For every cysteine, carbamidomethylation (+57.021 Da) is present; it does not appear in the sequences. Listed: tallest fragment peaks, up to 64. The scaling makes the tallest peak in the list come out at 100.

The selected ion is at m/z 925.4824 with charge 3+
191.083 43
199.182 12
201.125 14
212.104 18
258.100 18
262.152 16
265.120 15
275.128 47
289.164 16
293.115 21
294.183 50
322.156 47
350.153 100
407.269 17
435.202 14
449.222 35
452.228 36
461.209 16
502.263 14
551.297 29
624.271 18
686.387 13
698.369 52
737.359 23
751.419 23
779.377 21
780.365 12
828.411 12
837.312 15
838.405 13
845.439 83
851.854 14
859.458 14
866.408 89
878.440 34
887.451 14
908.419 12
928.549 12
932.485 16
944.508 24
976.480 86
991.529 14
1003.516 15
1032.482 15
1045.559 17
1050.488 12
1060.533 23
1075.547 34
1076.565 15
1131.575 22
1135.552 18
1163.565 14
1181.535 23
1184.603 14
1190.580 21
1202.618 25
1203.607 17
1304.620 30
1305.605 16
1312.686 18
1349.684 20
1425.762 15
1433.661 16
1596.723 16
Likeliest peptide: YWVLTSHPTLNLFAAGHDGGMVLFK - confident
Modifications: none
Calculated monoisotopic mass: 2773.4050 Da
Bond coverage: 13 of 24
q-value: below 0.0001
Peak assignments:
191.083 43 unassigned
199.182 12 unassigned
201.125 14 unassigned
212.104 18 unassigned
258.100 18 unassigned
262.152 16 unassigned
265.120 15 unassigned
275.128 47 unassigned
289.164 16 unassigned
293.115 21 unassigned
294.183 50 y2
322.156 47 a2
350.153 100 b2
407.269 17 y3
435.202 14 unassigned
449.222 35 b3
452.228 36 unassigned
461.209 16 unassigned
502.263 14 y9²⁺
551.297 29 unassigned
624.271 18 unassigned
686.387 13 unassigned
698.369 52 unassigned
737.359 23 unassigned
751.419 23 y7
779.377 21 unassigned
780.365 12 unassigned
828.411 12 unassigned
837.312 15 unassigned
838.405 13 unassigned
845.439 83 y16²⁺
851.854 14 unassigned
859.458 14 a7
866.408 89 unassigned
878.440 34 unassigned
887.451 14 b7
908.419 12 unassigned
928.549 12 unassigned
932.485 16 unassigned
944.508 24 y18²⁺
976.480 86 unassigned
991.529 14 unassigned
1003.516 15 y9
1032.482 15 unassigned
1045.559 17 unassigned
1050.488 12 unassigned
1060.533 23 y10
1075.547 34 unassigned
1076.565 15 unassigned
1131.575 22 y11
1135.552 18 unassigned
1163.565 14 unassigned
1181.535 23 unassigned
1184.603 14 b22²⁺
1190.580 21 unassigned
1202.618 25 y12
1203.607 17 unassigned
1304.620 30 unassigned
1305.605 16 unassigned
1312.686 18 b11
1349.684 20 y13
1425.762 15 b12
1433.661 16 unassigned
1596.723 16 unassigned

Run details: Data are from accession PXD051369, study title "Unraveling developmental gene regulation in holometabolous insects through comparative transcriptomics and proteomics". Taxonomy: Bombyx mori. Recorded for this sample: material: whole animal; time: egg, freshly laid (white); stage: egg. Enzyme: trypsin. Precursors were fragmented using HCD; instrument: Orbitrap Exploris 480.